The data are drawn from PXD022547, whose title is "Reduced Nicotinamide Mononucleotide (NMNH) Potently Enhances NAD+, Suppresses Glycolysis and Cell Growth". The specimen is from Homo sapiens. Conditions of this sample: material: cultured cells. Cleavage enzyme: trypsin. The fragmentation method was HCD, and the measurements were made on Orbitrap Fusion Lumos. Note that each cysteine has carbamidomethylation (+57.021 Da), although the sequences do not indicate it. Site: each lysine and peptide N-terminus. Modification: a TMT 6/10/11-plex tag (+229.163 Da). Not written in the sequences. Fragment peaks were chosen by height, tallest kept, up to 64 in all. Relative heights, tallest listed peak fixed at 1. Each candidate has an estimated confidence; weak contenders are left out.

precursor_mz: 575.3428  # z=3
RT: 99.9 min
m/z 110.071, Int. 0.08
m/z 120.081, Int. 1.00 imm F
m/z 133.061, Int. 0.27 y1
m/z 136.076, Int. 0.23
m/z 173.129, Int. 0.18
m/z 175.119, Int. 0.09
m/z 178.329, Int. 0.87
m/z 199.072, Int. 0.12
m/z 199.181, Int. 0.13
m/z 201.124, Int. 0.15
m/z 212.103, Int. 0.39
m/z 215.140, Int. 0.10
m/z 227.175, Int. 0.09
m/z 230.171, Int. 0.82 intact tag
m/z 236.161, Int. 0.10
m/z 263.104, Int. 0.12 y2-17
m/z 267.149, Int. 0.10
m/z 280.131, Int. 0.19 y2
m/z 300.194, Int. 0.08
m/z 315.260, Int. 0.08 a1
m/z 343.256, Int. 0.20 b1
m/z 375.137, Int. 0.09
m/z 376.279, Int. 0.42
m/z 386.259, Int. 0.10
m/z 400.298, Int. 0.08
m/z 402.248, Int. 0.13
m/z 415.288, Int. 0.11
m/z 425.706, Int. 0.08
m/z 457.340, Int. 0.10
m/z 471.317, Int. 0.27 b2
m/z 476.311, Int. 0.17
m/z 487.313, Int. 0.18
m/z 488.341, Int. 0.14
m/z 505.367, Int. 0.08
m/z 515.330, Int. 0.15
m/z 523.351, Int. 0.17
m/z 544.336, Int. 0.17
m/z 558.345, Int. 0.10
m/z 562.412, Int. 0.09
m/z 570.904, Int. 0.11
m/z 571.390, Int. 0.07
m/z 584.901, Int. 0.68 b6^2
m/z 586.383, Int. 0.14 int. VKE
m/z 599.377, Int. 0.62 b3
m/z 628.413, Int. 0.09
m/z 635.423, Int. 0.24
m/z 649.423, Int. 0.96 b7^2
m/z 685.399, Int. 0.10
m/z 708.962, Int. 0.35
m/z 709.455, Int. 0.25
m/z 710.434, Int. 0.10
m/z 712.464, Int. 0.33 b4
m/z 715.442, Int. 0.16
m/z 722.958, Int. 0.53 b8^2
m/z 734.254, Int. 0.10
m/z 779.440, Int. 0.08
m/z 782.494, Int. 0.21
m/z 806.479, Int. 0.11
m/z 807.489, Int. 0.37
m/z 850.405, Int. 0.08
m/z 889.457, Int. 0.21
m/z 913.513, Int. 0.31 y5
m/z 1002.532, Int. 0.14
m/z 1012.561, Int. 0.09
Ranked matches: {"IQQLVKEFFN": "99%"}
Modified residues: only the fixed ones | Mass error: -0.5 ppm | Share of listed intensity explained: 45% | Bond coverage: 9 of 9 | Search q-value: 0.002 | Organism: Homo sapiens | Neutral mass: 1723.007 Da | Peptide ends: one end was not made by the enzyme | Residues the ladder does not order: none